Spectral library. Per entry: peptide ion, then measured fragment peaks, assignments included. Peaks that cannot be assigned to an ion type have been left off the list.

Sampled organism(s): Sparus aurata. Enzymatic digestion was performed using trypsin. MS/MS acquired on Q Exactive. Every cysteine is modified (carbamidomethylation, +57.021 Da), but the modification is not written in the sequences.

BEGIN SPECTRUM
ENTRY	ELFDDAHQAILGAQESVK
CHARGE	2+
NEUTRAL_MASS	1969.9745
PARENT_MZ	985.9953
       M/Z        int assignment
================================
    147.11       0.66       y(1)
    209.10       0.16 internal AH
    215.14       0.41       a(2)
    243.13       0.29       b(2)
    246.18       0.22       y(2)
    257.12       0.11 internal GAQ
    258.11       0.19 internal QE
    266.12       0.21 internal HQ
    333.21       0.50       y(3)
    337.16       0.11 internal AHQ
    370.21       0.09 internal LGAQ
    378.13       0.19 internal FDD
    386.16       0.10 internal GAQE
    444.24       0.11    y(4)-18
    462.25       0.29       y(4)
    590.31       0.21       y(5)
    602.24       0.11    b(5)-18
    640.85       0.31    y(12)^2
    661.35       0.22       y(6)
    676.37       0.09    y(13)^2
    676.87       0.10 y(13)^2 13C
    691.29       0.09       b(6)
    718.37       1.00       y(7)
    791.39       0.09    y(15)^2
    800.35       0.25       a(7)
    810.34       0.23    b(7)-18
    828.35       0.43       b(7)
    831.45       0.82       y(8)
    864.93       0.18    y(16)^2
    865.43       0.27 y(16)^2 13C
    938.40       0.19    b(8)-18
    944.54       0.41       y(9)
    956.41       0.47       b(8)
    976.98       0.53     p-18^2
    977.49       0.83     p-17^2
   1009.43       0.33    b(9)-18
   1015.57       0.85      y(10)
   1027.44       0.60       b(9)
   1122.52       0.24   b(10)-18
   1126.60       0.19   y(11)-17
   1140.53       0.55      b(10)
   1143.63       0.62      y(11)
   1235.60       0.13   b(11)-18
   1236.60       0.13 b(11)-18 13C
   1253.61       0.49      b(11)
   1280.69       0.45      y(12)
   1310.63       0.15      b(12)
   1351.73       0.14      y(13)
   1381.67       0.17      b(13)
   1638.76       0.09      b(15)
END SPECTRUM
Conf.: 0.99

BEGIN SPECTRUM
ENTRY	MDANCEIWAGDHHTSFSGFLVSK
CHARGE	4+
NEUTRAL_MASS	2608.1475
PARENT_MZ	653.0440
       M/Z        int assignment
================================
    186.09       0.12 internal AN
    216.13       0.19    y(2)-18
    219.08       0.21       a(2)
    234.14       1.00       y(2)
    247.07       0.45       b(2)
    275.08       0.16 internal NC
    290.08       0.26 internal CE
    301.11       0.16 internal DAN
    318.11       0.15       b(3)
    333.21       0.44       y(3)
    403.16       0.12 internal CEI
    404.12       0.16 internal NCE
    432.15       0.16       b(4)
    446.30       0.17       y(4)
    592.18       0.22       b(5)
    605.31       0.13    y(11)^2
    650.38       0.18       y(6)
    673.84       0.28    y(12)^2
    704.20       0.16    b(6)-17
    721.22       0.28       b(6)
    737.41       0.20       y(7)
    750.86       0.13 y(14)-18^2
    759.87       0.32    y(14)^2
    760.37       0.39 y(14)^2 13C
    786.38       0.23 y(15)-18^2
    795.38       0.61    y(15)^2
    834.31       0.15       b(7)
    879.42       0.14 y(16)-18^2
    879.92       0.28 y(16)-18^2 13C
    888.42       0.71    y(16)^2
    888.93       0.85 y(16)^2 13C
    944.97       0.20    y(17)^2
    971.52       0.22       y(9)
   1072.56       0.39      y(10)
   1209.62       0.25      y(11)
END SPECTRUM
Conf.: 0.99